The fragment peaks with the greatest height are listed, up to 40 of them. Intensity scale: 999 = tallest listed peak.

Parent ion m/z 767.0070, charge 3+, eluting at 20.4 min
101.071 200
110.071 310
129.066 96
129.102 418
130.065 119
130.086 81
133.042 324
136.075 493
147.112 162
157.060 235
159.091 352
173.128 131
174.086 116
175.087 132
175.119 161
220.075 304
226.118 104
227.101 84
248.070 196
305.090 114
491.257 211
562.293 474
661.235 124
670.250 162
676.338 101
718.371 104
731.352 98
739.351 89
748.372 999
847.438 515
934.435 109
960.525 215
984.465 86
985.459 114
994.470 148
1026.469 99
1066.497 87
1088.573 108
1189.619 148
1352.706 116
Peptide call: C[+57.0215]SGPM[+15.9949]C[+57.0215]THYTQIVWATTNR
Confidence: 99%
Close rivals: n/a
Modified residues: carbamidomethylation on C1, oxidation on M5 and carbamidomethylation on C6
Chemical formula: C96H147N29O31S3
Calculated mass: 2297.9980 Da
Precursor mass error: +0.5 ppm
Backbone bonds with an ion: 11 of 18
Neutral mass: 2297.999 Da
Annotated peaks: imm Q (101.07), imm H (110.07), a1 (133.04), imm Y (136.08), imm W (159.09), y1 (175.12), a2 (220.08), b2 (248.07), b3 (305.09), y4 (491.26), y5 (562.29), b11-H2O^2+ (661.24), b11^2+ (670.25), y6-NH3 (731.35), y6 (748.37), y7 (847.44), y8 (960.53), y17-CH4SO^2+ (994.47), y17^2+ (1026.47), y9 (1088.57), y10 (1189.62), y11 (1352.71)

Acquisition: The proteins underwent trypsin digestion. MS used: Orbitrap Exploris 480.